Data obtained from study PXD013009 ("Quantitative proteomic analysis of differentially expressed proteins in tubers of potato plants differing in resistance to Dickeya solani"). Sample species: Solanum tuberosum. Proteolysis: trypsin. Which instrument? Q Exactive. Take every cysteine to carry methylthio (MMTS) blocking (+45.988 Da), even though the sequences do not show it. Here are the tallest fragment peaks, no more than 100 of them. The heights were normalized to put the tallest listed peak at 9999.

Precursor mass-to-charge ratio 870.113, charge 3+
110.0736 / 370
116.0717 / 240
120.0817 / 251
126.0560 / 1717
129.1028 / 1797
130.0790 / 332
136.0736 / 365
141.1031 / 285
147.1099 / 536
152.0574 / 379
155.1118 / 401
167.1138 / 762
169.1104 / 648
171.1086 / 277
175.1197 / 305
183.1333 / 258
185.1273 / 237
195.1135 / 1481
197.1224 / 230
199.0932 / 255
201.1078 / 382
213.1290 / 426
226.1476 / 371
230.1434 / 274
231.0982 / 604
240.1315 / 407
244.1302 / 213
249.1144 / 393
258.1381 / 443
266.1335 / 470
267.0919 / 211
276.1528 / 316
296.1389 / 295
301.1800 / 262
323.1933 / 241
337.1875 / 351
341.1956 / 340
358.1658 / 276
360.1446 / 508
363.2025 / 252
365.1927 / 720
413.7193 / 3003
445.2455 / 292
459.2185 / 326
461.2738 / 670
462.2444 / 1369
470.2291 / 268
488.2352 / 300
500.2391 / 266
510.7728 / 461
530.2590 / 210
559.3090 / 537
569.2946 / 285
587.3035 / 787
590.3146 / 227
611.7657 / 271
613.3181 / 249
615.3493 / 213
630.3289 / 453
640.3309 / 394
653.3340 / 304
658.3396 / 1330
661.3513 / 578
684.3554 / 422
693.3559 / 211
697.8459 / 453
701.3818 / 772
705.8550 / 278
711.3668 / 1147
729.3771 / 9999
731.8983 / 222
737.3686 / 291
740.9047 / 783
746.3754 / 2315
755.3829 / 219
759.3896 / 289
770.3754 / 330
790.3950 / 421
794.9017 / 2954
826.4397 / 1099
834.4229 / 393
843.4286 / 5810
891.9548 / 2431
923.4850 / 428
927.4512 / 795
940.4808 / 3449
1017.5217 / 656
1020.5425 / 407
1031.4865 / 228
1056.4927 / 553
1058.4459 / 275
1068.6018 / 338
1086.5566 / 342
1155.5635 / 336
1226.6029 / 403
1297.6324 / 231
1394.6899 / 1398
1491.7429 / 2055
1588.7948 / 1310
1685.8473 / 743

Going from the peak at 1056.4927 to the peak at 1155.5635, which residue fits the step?
The gap amounts to 99.0708; the matching residue is valine (V) at residue mass 99.0684.

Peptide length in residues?
25 residues in total.

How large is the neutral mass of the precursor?
The value is 2607.317 Da, the product of (m/z − 1.00728) and 3.

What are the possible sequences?
KTEEVAAPPPPPPAAVEHEAEGKEK, 99%

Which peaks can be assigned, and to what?
110.0736  immonium H
129.1028  y1-H2O
195.1135  internal PP
231.0982  internal TE
276.1528  y2
337.1875  internal AAPP
363.2025  internal APPP
365.1927  b7²⁺
413.7193  b8²⁺
461.2738  y4
462.2444  b9²⁺
470.2291  b4-H2O
488.2352  b4
510.7728  b10²⁺
559.3090  a5
569.2946  b5-H2O
587.3035  b5
590.3146  y5
640.3309  b6-H2O
658.3396  b6
661.3513  y6
697.8459  y13²⁺
701.3818  a7
711.3668  b7-H2O
729.3771  b7
737.3686  y14-H2O²⁺
746.3754  y14²⁺
790.3950  y7
794.9017  y15²⁺
834.4229  y16-H2O²⁺
843.4286  y16²⁺
891.9548  y17²⁺
923.4850  b9
927.4512  y8
940.4808  y18²⁺
1020.5425  b10
1056.4927  y9
1155.5635  y10
1226.6029  y11
1297.6324  y12
1394.6899  y13
1491.7429  y14
1588.7948  y15
1685.8473  y16